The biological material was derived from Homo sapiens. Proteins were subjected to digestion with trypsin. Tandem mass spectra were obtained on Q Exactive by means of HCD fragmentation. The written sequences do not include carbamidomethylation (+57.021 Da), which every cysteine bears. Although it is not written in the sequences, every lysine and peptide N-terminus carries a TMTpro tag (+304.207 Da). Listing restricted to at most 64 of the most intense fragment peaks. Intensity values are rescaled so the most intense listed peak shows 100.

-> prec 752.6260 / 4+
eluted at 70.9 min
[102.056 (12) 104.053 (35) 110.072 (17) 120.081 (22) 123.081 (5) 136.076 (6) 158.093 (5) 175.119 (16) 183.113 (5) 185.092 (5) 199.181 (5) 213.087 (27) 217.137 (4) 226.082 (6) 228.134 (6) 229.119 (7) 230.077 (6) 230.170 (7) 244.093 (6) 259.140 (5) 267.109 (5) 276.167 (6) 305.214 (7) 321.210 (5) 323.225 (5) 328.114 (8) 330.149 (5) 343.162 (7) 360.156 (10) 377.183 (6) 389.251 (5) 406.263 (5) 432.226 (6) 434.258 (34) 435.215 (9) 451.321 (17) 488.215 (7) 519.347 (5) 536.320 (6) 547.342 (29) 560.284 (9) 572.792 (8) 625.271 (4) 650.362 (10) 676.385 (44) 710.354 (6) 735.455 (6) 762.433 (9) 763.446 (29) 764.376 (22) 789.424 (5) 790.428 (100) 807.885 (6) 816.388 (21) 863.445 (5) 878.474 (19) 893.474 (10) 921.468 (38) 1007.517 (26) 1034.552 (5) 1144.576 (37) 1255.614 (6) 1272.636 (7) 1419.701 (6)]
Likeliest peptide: EIENMILNDPDFQHEDLNFLTR
Estimated probability: 99%
Other contenders: nothing close
Mods: only the fixed ones | Bond coverage: 18 of 21 | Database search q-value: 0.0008 | Protein: Peroxisomal acyl-coenzyme A oxidase 1 (ACOX1, Q15067) | Residues: 35-56 | Species: Homo sapiens | Neutral mass: 3006.475 Da | Order not fixed by the main ion series: L7-D9, P10-D11
Fragment annotation:
[102.056 (12)(Imm-E) 104.053 (35)(Imm-M) 110.072 (17)(Imm-H) 120.081 (22)(Imm-F) 123.081 (5)(?) 136.076 (6)(?) 158.093 (5)(y1-NH3) 175.119 (16)(y1) 183.113 (5)(?) 185.092 (5)(internal DP-CO) 199.181 (5)(?) 213.087 (27)(internal DP) 217.137 (4)(?) 226.082 (6)(internal EN-H2O) 228.134 (6)(internal LN) 229.119 (7)(internal DL) 230.077 (6)(internal ND) 230.170 (7)(?) 244.093 (6)(internal EN) 259.140 (5)(y2-NH3) 267.109 (5)(internal HE) 276.167 (6)(y2) 305.214 (7)(intact tag) 321.210 (5)(?) 323.225 (5)(?) 328.114 (8)(internal DPD) 330.149 (5)(?) 343.162 (7)(internal LND) 360.156 (10)(internal PDF) 377.183 (6)(?) 389.251 (5)(y3) 406.263 (5)(a1) 432.226 (6)(?) 434.258 (34)(b1) 435.215 (9)(?) 451.321 (17)(?) 488.215 (7)(internal IENM) 519.347 (5)(a2) 536.320 (6)(y4) 547.342 (29)(b2) 560.284 (9)(?) 572.792 (8)(y9++) 625.271 (4)(internal PDFQH) 650.362 (10)(y5) 676.385 (44)(b3) 710.354 (6)(y11++) 735.455 (6)(?) 762.433 (9)(a4) 763.446 (29)(y6) 764.376 (22)(?) 789.424 (5)(?) 790.428 (100)(b4) 807.885 (6)(y13-NH3++) 816.388 (21)(y13++) 863.445 (5)(?) 878.474 (19)(y7) 893.474 (10)(a5) 921.468 (38)(b5) 1007.517 (26)(y8) 1034.552 (5)(b6) 1144.576 (37)(y9) 1255.614 (6)(y10-NH3) 1272.636 (7)(y10) 1419.701 (6)(y11)]